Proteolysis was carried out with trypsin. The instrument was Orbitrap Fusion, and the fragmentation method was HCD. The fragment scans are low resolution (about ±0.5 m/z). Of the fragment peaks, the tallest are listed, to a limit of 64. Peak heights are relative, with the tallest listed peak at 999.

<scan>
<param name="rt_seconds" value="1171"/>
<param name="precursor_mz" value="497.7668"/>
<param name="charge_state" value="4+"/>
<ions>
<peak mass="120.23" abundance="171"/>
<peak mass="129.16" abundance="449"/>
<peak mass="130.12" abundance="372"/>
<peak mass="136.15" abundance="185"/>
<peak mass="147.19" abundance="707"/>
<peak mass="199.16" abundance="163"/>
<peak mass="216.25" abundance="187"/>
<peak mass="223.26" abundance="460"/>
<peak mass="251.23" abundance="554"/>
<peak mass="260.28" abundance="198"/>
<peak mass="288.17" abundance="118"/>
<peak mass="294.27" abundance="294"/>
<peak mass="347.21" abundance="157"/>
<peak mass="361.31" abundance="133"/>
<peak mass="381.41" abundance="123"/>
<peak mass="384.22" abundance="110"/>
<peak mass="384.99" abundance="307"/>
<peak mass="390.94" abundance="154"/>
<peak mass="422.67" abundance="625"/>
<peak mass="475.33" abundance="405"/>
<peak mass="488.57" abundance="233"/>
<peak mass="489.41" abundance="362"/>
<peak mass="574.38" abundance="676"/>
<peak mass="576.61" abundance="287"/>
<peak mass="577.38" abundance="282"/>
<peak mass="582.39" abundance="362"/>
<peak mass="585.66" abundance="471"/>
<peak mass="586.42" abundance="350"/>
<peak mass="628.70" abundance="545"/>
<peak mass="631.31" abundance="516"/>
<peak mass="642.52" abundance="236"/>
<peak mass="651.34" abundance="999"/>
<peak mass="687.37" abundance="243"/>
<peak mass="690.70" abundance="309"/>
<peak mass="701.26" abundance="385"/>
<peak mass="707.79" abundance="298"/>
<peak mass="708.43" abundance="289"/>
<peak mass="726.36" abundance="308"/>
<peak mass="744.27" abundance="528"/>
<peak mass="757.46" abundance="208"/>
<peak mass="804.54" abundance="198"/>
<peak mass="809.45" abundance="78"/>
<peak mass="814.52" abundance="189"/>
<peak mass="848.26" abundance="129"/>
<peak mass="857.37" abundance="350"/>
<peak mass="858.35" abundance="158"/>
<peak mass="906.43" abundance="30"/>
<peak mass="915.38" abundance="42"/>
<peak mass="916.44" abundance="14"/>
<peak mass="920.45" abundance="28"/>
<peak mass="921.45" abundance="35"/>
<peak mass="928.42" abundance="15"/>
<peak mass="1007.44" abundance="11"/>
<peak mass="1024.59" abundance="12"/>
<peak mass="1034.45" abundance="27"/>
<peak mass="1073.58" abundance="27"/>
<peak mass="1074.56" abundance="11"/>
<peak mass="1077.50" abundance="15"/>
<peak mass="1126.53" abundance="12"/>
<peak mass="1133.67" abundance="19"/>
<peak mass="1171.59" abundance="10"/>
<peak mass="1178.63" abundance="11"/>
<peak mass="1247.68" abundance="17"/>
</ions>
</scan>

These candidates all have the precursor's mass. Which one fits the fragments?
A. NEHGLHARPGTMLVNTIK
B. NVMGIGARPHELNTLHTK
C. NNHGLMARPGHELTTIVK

A, which is NEHGLHARPGTMLVNTIK. b and y ions matched: 22 for A, 5 for B and 3 for C.

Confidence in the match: 99%
Ion assignments:
y1-H2O 129.16
y1 147.19
a2 216.25
y2 260.28
y5++ 288.17
y3 361.31
b3 381.41
b11+++ 390.94
y4 475.33
y9++ 488.57
y5 574.38
y16+++ 582.39
b11++ 585.66
b12++ or y12++ 651.34
y6 687.37
b13++ 707.79
b14++ 757.46
y15++ 804.54
b15++ 814.52
b8 915.38
b8 13C 916.44
b17++ 921.45
y10 1073.58
y10 13C 1074.56